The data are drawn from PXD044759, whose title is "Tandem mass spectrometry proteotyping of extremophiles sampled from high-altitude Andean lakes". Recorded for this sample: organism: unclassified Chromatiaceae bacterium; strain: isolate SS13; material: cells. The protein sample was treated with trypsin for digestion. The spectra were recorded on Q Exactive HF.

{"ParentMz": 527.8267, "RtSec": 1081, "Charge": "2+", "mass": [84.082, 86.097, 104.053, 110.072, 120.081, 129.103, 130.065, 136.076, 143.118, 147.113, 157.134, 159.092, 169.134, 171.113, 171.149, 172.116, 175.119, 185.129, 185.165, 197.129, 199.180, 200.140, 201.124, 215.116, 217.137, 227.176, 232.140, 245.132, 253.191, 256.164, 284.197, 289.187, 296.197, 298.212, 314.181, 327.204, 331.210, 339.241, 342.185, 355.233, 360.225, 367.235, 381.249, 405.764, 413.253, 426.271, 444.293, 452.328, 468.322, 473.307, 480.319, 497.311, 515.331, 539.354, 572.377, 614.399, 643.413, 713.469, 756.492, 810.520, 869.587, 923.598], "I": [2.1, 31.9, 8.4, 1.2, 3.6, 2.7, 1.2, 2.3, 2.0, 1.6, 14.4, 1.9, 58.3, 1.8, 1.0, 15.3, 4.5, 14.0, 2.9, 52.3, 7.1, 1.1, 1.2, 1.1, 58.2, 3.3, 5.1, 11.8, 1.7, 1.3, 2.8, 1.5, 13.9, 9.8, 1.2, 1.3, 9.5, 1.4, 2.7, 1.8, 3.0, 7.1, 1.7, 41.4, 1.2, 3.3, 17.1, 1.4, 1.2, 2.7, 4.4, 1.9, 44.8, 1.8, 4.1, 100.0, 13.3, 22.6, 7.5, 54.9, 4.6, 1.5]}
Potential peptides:
1) MLPVVALVGR - 75%
2) MIPVVALVGR - 20%
Fragment assignments (best match): 86.097 -> imm L/I; 104.053 -> imm M; 143.118 -> internal VA-CO; 169.134 -> internal PV-CO; 171.113 -> internal VA; 175.119 -> y1; 197.129 -> internal PV; 215.116 -> y2-NH3; 217.137 -> a2; 232.140 -> y2; 245.132 -> b2; 284.197 -> internal VAL; 296.197 -> internal PVV; 314.181 -> y3-NH3; 331.210 -> y3; 342.185 -> b3; 367.235 -> internal PVVA; 405.764 -> y8^2; 444.293 -> y4; 480.319 -> internal PVVAL; 515.331 -> y5; 614.399 -> y6; 713.469 -> y7; 810.520 -> y8; 923.598 -> y9
Another precursor seems to contribute: AILIAVIAAAK (2+), giving 147.113 -> y1; 185.129 -> b2; 289.187 -> y3; 298.212 -> b3; 360.225 -> y4; 473.307 -> y5; 572.377 -> y6; 643.413 -> y7; 869.587 -> y9